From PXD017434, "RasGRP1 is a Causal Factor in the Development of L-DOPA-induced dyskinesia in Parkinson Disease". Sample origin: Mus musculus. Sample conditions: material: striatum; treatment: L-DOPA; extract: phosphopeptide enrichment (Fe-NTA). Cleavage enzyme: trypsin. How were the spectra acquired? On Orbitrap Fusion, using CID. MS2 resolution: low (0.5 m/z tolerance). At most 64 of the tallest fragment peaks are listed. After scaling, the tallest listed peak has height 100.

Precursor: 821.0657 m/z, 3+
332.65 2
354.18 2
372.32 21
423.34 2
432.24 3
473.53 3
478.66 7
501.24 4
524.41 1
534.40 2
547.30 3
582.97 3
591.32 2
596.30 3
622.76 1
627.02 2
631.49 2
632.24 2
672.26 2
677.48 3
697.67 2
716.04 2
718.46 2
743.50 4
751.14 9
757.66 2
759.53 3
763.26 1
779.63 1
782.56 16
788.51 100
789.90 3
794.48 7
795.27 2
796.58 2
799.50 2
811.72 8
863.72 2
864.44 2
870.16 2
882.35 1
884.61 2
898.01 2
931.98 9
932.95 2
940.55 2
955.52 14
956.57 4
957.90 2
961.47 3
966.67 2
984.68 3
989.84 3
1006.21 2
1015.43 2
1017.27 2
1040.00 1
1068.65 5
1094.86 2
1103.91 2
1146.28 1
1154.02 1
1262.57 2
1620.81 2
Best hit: [TMT6plex]-SDS[Phospho]C[Carbamidomethyl]SDFTAILPDK[TMT6plex]PNR [high]
Formula: C96[13C]8H168N25[15N]2O37PS
Monoisotopic mass: 2460.1762 Da
Bonds covered: 6 of 16
Protein: Regulator of G-protein signaling 8 (Rgs8, Q8BXT1)
Measured neutral mass: 2460.175 Da
Residues the ladder does not order: S1-D2, C4-D6, F7-I10, P12-D13, K14-R17
Ion assignments: {"y4++": 372.32, "b2": 432.24, "b3-H3PO4": 501.24, "b8-H2O++": 596.30, "y4": 743.50, "y11++": 751.14, "prec-H3PO4+++": 788.51, "y14++": 931.98, "y6": 955.52, "y6 isotope": 956.57, "b6": 961.47, "y15-H3PO4++": 966.67, "b14-H3PO4++": 989.84, "y7": 1068.65, "b13-H3PO4": 1620.81}